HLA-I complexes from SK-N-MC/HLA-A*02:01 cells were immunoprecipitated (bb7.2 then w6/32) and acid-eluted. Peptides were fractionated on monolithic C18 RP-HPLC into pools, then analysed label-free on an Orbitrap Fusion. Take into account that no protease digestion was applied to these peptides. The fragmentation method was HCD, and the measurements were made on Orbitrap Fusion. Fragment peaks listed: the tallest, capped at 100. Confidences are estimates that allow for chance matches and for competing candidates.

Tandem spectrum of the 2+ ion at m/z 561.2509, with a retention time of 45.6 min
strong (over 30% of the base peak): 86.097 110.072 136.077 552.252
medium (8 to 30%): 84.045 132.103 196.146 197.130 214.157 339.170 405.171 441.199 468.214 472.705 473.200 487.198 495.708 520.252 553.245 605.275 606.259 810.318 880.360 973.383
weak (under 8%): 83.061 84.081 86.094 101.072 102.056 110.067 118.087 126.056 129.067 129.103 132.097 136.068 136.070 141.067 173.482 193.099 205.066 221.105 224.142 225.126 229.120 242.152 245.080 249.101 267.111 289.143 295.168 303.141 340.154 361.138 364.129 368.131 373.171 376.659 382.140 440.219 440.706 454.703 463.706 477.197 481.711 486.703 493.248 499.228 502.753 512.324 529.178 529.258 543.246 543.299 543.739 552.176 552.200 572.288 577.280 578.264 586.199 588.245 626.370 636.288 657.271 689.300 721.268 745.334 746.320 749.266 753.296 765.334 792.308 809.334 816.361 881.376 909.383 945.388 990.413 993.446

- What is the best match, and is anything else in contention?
  QLDEHM(+15.99)GYL (confident, 99%)

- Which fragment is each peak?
  84.045 immonium E-H2O, 86.097 immonium L/I, 101.072 a1, 102.056 immonium E, 110.072 immonium H, 132.103 y1, 136.077 immonium Y, 205.066 int. M(+15.99)G, 214.157 a2, 224.142 b2-H2O, 225.126 b2-NH3, 229.120 int. LD, 242.152 b2, 245.080 int. DE, 249.101 int. EH-H2O, 267.111 int. EH, 295.168 y2, 303.141 b5-H2O 2+, 339.170 b3-H2O, 340.154 b3-NH3, 364.129 int. DEH-H2O, 368.131 int. M(+15.99)GY, 376.659 b6-H2O 2+, 382.140 int. DEH, 405.171 b7-H2O 2+, 468.214 b4-H2O, 486.703 b8-H2O 2+, 487.198 b8-NH3 2+, 495.708 b8 2+, 499.228 y4, 529.178 int. DEHM(+15.99), 529.258 parent-CH4SO 2+, 552.252 parent-H2O 2+, 572.288 y5-CH4SO, 605.275 b5-H2O, 606.259 b5-NH3, 636.288 y5, 753.296 b6-NH3, 765.334 y6, 809.334 b7-H2O, 810.318 b7-NH3, 816.361 y7-CH4SO, 880.360 y7, 973.383 b8-NH3, 990.413 b8, 993.446 y8

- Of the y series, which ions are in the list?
  y1, y2, y4, y5, y6, y7 and y8.